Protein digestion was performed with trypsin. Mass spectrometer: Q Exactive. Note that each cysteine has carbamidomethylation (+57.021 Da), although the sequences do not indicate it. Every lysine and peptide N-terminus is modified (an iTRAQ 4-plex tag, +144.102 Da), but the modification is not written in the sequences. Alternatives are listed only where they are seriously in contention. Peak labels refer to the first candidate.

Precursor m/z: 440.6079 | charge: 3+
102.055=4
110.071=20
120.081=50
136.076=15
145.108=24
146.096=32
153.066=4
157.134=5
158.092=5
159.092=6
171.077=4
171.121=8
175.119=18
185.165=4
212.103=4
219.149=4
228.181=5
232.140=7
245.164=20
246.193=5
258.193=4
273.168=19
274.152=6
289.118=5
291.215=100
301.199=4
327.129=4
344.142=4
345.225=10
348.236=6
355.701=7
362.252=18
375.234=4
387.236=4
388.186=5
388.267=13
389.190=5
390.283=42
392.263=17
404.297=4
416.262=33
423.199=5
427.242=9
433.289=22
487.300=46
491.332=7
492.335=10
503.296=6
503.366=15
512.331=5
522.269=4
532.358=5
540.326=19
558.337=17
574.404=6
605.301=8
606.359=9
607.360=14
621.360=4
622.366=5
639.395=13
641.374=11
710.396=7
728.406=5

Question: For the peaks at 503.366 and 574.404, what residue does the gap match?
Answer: For a gap of 71.038, the match is alanine (A), with residue mass 71.037.

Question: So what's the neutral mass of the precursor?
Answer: The value is 1318.802 Da, the product of (m/z − 1.00728) and 3.

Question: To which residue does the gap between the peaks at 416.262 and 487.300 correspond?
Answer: A difference of 71.038 is observed; it matches alanine (A), residue mass 71.037.

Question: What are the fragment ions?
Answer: 291.215 [y1+], 390.283 [y2+], 503.366 [y3+], 574.404 [y4+], 232.140 [b1+], 345.225 [b2+], 416.262 [b3+], 487.300 [b4+], 558.337 [b5+], 540.326 [b5-H2O+], 641.374 [b6-H2O+], 728.406 [b7-H2O+], 388.267 [a3+], 145.108 [tag ion]

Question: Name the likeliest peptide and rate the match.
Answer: SIAAATSALVK
Confidence in the match: 0.99

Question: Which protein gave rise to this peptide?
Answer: Talin-1 (Tln1, P26039), residues 2351 to 2361 (not unique: other genes encoding it, 1).

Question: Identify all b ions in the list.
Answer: b1, b2, b3, b4 and b5.